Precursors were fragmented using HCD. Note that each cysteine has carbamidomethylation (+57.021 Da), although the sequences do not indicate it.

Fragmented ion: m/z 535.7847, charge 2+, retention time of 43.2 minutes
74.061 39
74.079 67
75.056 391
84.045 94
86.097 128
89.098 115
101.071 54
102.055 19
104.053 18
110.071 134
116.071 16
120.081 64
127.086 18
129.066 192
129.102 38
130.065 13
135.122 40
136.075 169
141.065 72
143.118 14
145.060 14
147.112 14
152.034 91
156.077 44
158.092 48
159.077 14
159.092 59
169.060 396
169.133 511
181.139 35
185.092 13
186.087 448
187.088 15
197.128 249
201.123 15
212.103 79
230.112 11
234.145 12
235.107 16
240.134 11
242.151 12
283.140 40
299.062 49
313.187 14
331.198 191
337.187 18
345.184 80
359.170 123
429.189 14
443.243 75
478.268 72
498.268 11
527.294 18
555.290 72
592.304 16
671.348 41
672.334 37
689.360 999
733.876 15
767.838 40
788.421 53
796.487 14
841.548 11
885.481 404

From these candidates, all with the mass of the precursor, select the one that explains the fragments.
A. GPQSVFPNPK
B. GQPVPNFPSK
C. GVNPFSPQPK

B, that is, GQPVPNFPSK. The counts of b and y ions that match are 3 for A, 12 for B and 1 for C.

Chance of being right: 0.99
Annotated peaks: 84.045 = immonium Q-NH3, 101.071 = immonium Q, 120.081 = immonium F, 129.102 = y1-H2O, 147.112 = y1, 158.092 = a2, 169.060 = b2-NH3, 169.133 = internal-PV-CO, 185.092 = internal-PS, 186.087 = b2, 187.088 = b2 M+1, 197.128 = internal-PV, 212.103 = internal-PN, 234.145 = y2, 283.140 = b3, 313.187 = y3-H2O, 331.198 = y3, 345.184 = y6++, 359.170 = internal-PNF, 443.243 = y8++, 478.268 = y4, 498.268 = y9-H2O++, 555.290 = internal-PVPNF, 592.304 = y5, 671.348 = y6-H2O, 672.334 = y6-NH3, 689.360 = y6, 788.421 = y7, 885.481 = y8